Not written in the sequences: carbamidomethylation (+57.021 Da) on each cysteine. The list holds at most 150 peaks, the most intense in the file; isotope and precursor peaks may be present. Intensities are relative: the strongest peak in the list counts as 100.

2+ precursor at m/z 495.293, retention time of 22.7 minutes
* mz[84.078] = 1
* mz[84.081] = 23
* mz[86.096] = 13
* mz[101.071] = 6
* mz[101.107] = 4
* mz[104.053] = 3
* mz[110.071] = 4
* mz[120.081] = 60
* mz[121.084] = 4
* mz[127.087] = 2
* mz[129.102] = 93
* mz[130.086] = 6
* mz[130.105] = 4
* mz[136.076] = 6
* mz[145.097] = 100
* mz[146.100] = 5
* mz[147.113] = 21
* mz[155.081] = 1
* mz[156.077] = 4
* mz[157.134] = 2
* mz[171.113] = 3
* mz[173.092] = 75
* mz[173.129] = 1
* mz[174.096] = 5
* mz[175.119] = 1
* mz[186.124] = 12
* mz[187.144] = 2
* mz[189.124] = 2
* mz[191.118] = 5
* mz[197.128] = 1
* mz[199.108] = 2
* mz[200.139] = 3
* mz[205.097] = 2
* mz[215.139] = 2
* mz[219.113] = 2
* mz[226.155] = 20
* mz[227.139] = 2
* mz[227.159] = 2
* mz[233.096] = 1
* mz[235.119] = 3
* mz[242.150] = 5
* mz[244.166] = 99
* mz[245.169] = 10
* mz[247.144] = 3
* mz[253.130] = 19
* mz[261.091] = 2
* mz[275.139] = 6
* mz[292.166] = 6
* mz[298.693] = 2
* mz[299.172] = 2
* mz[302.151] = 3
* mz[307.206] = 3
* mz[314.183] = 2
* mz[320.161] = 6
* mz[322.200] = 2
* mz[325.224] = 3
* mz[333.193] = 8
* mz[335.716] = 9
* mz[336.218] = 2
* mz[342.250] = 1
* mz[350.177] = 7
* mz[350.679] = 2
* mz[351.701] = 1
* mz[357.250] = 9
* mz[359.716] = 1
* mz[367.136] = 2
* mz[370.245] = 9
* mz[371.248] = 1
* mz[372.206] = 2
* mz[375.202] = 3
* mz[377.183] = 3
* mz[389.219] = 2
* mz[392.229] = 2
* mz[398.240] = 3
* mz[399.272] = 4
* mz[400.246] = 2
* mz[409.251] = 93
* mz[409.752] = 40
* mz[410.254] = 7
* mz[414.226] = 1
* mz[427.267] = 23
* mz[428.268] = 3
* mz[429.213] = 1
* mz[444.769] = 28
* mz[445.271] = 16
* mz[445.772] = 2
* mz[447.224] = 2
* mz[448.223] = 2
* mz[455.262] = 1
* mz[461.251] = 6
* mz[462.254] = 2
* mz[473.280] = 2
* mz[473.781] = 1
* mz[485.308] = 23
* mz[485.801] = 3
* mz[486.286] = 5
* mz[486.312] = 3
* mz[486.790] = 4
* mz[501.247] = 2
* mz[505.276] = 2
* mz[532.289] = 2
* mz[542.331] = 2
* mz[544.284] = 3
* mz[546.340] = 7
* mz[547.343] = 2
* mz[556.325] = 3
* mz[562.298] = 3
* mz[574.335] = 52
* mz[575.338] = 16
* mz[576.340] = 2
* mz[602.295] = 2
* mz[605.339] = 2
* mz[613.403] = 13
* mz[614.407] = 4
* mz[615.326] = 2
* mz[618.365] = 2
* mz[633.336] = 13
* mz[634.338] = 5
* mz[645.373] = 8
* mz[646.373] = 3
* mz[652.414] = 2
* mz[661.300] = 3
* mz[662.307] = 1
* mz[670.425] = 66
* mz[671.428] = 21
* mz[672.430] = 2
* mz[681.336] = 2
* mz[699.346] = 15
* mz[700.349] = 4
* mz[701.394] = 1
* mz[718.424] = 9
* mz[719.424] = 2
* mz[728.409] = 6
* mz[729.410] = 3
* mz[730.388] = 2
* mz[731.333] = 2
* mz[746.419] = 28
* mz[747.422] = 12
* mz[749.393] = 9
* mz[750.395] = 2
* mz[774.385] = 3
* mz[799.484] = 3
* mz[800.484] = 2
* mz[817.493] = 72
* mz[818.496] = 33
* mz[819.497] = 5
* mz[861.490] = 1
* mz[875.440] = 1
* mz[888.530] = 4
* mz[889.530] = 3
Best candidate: TAFGKGALPK, 0.99
PTMs: none | Elemental formula: C46H76N12O12 | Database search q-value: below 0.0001 | Observed mass: 988.571 Da
What each peak is: imm(K-17) = 84.081; imm(L/I) = 86.096; imm(K) = 101.107; imm(F) = 120.081; imm(F) 13C = 121.084; y1-18 = 129.102; y1-17 = 130.086; y1-18 13C = 130.105; a2 = 145.097; a2 13C = 146.100; y1 = 147.113; b2-18 = 155.081; b2 = 173.092; b2 13C = 174.096; GK internal = 186.124; AF-28 internal = 191.118; FG internal = 205.097; AF internal = 219.113; y2-18 = 226.155; y2-17 = 227.139; y2-18 13C = 227.159; GAL internal = 242.150; y2 = 244.166; y2 13C = 245.169; a3 = 292.166; y6-17^2 = 298.693; b3-18 = 302.151; y6^2 = 307.206; GKGA internal = 314.183; b3 = 320.161; FGK internal = 333.193; y7^2 = 335.716; y7^2 13C = 336.218; y3 = 357.250; KGAL internal = 370.245; KGAL internal 13C = 371.248; b4 = 377.183; y8^2 = 409.251; y8^2 13C = 409.752; y8^2 13C2 = 410.254; y9^2 = 444.769; y9^2 13C = 445.271; y9^2 13C2 = 445.772; y5 = 485.308; prec-18^2 = 486.286; y5 13C = 486.312; prec-18^2 13C = 486.790; b5 = 505.276; b6-18 = 544.284; b6 = 562.298; a7 = 605.339; y6 = 613.403; y6 13C = 614.407; b7-18 = 615.326; b7 = 633.336; b7 13C = 634.338; y7 = 670.425; y7 13C = 671.428; y7 13C2 = 672.430; a8 = 718.424; a8 13C = 719.424; b8-18 = 728.409; b8-18 13C = 729.410; b8 = 746.419; b8 13C = 747.422; y8 = 817.493; y8 13C = 818.496; y8 13C2 = 819.497; y9 = 888.530; y9 13C = 889.530

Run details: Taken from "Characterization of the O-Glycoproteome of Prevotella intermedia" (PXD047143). Taxonomy: Prevotella intermedia ATCC 25611 = DSM 20706. Sample details: strain: ATCC 25611. The peptides come from proteins digested with trypsin. Run on Orbitrap Fusion Lumos.